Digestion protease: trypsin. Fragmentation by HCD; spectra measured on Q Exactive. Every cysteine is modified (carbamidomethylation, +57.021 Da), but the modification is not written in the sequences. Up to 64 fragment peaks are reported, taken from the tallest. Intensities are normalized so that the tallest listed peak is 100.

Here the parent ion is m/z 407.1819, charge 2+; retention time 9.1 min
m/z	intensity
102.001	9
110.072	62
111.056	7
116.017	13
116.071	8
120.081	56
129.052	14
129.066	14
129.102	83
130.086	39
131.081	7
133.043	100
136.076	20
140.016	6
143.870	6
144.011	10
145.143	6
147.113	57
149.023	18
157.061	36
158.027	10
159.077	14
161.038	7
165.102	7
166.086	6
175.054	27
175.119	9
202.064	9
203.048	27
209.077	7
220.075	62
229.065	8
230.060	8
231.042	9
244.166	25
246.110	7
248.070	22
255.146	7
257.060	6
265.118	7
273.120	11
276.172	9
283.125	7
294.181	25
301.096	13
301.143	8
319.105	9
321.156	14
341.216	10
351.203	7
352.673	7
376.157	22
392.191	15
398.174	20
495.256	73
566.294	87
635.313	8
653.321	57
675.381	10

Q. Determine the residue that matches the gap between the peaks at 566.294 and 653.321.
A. Delta = 87.027; match: serine (S) (residue mass 87.032).

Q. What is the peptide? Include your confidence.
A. CSTNGKF 0.98

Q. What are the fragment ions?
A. 166.086 y1, 294.181 y2, 351.203 y3, 566.294 y5, 653.321 y6, 248.070 b2, 276.172 y2-H2O, 635.313 y6-H2O, 230.060 b2-H2O, 133.043 a1, 220.075 a2, 398.174 prec-H2O++, 273.120 internal TNG, 120.081 imm. F

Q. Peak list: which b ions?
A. b2.